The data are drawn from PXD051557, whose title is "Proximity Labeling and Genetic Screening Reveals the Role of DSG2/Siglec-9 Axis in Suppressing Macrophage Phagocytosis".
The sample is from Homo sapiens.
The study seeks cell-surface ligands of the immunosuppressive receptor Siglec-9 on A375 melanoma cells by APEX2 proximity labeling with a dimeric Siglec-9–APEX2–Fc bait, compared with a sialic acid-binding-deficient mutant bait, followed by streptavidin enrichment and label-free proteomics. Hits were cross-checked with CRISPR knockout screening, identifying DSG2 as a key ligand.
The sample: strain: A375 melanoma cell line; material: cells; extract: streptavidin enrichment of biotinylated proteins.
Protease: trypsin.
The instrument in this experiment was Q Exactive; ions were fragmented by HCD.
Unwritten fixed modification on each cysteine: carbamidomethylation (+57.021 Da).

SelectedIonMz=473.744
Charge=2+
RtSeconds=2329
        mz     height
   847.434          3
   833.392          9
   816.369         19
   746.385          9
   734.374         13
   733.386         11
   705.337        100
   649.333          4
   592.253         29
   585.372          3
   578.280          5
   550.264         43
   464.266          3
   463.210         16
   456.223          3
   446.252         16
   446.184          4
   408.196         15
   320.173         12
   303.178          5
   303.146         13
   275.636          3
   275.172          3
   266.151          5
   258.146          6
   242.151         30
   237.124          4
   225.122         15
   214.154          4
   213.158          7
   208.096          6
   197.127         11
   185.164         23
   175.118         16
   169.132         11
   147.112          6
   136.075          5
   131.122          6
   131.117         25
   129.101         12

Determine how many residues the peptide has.
7 residues in total.

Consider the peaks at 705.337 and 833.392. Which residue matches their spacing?
Taking the difference yields 128.055, in agreement with glutamine (Q), residue mass 128.059.

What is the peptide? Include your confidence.
LQLECQR
How sure: 99%

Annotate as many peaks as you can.
175.118	y1
303.178	y2
463.210	y3
592.253	y4
705.337	y5
833.392	y6
242.151	b2
446.184	y3-NH3
816.369	y6-NH3
408.196	y6-H2O 2+
225.122	b2-NH3
214.154	a2